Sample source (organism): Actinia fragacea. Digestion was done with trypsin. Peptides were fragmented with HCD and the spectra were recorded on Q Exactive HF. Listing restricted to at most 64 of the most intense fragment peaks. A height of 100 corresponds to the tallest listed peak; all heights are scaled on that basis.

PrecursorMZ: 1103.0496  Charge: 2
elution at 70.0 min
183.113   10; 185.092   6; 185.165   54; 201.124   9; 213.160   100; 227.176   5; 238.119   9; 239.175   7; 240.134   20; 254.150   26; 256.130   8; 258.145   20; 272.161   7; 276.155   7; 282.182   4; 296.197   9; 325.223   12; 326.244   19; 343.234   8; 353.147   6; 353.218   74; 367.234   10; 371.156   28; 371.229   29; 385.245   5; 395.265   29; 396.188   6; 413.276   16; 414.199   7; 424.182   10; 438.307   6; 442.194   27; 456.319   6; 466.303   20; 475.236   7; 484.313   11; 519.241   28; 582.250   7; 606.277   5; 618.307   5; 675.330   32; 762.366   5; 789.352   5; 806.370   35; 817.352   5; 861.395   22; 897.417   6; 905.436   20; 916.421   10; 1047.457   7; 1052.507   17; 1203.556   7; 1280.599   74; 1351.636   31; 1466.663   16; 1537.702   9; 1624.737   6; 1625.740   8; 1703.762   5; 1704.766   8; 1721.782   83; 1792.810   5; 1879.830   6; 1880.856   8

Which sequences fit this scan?
VIISAPSADAPMFVMGVNEEK (99%)

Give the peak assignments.
y2: 276.16
y4: 519.24
y5: 618.31
y6: 675.33
y7: 806.37
y8: 905.44
y9: 1052.51
y11: 1280.60
y12: 1351.64
y13: 1466.66
y14: 1537.70
y15: 1624.74
y16: 1721.78
y16^2: 861.40
y17: 1792.81
b2: 213.16
b3: 326.24
b4: 413.28
b5: 484.31
y2-18: 258.15
y16-18: 1703.76
y16-17: 1704.77
b4-18: 395.27
b5-18: 466.30
a2: 185.17
a5: 456.32
internal-IS-18: 183.11
internal-PS: 185.09
internal-IS: 201.12
internal-II: 227.18
internal-SAP-18: 238.12
internal-ISA-18: 254.15
internal-SAP: 256.13
internal-ISA: 272.16
internal-PSAD: 371.16
internal-IISA: 385.25
internal-PSADA: 442.19
internal-PMFV: 475.24
internal-PMFVM: 606.28
y15 isotope: 1625.74

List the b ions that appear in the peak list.
b2, b3, b4 and b5.

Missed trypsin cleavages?
None were missed.

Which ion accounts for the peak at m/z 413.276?
The signal at m/z 413.276 corresponds to b4, namely the first 4 residues (VIIS), charge 1+.

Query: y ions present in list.
y2, y4, y5, y6, y7, y8, y9, y11, y12, y13, y14, y15, y16 and y17.